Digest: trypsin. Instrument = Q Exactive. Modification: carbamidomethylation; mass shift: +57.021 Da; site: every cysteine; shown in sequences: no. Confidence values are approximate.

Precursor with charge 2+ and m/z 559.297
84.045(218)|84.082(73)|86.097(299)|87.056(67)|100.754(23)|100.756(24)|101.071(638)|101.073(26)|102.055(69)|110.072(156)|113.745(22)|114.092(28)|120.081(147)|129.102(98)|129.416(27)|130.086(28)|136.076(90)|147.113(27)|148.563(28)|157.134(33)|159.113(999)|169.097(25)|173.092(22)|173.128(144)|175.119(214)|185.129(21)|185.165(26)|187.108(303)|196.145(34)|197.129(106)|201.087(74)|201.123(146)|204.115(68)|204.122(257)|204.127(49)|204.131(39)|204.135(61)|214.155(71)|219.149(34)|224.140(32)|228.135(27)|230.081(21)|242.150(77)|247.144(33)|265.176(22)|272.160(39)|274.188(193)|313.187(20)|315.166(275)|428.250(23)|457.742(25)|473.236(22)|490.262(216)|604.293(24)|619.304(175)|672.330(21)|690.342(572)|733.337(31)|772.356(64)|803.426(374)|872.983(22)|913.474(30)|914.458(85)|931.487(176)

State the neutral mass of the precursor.
The m/z less the proton mass (1.00728), all multiplied by 2, is 1116.579 Da.

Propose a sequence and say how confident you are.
{"SVQLAESEVR": "firm"}

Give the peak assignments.
159.113 = a2+ | 101.071 = Q immonium | 690.342 = y6+ | 803.426 = y7+ | 187.108 = b2+ | 86.097 = L/I immonium | 315.166 = b3+ | 84.045 = E-H2O immonium | 490.262 = y4+ | 175.119 = y1+ | 274.188 = y2+ | 931.487 = y8+ | 619.304 = y5+ | 914.458 = y8-NH3+ | 242.150 = internal-QL | 201.087 = internal-AE | 214.155 = internal-QL-CO | 102.055 = E immonium | 157.134 = internal-LA-CO | 913.474 = y8-H2O+ | 228.135 = internal-VQ | 169.097 = b2-H2O+ | 428.250 = b4+ | 173.092 = internal-AE-CO | 473.236 = y4-NH3+ | 185.129 = internal-LA | 672.330 = y6-H2O+ | 313.187 = internal-QLA

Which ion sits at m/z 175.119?
The identity of the m/z 175.119 peak is y1+: the last residue (R), charge 1+.

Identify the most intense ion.
The signal at m/z 159.113 is annotated a2+: the first 2 residues (SV), charge 1+, minus CO.

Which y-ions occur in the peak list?
y1, y2, y4, y5, y6, y7 and y8.